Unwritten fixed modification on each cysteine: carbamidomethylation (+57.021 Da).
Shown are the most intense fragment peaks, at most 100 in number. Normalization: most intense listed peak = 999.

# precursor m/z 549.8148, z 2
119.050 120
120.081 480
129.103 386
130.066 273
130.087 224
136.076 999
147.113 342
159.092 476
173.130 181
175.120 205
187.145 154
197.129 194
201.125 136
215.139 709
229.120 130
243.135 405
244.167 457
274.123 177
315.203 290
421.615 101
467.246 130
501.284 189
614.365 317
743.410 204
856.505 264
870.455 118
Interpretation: ELLELWAPK (99%)
Modifications: none; Formula: C53H83N11O14; Calculated monoisotopic mass: 1097.6121 Da; Precursor error: +2.7 ppm; Explained intensity: 57%; Cleavages seen: 7 of 8; Measured neutral mass: 1097.615 Da
Peaks accounted for: 129.103 y1-H2O; 130.087 y1-NH3; 147.113 y1; 159.092 immonium W; 215.139 a2; 243.135 b2; 244.167 y2; 315.203 y3; 467.246 b4-H2O; 501.284 y4; 614.365 y5; 743.410 y6; 856.505 y7

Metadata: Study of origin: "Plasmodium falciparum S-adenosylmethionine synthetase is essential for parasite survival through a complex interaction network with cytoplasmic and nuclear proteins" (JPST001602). The sample: organism: Plasmodium falciparum; strain: NF54; extract: streptavidin pull-down of biotinylated proteins; method: nanoLC-MS/MS Orbitrap Exploris 480 DDA positive mode. Enzymatic digestion was performed using trypsin. Precursor fragmentation: HCD.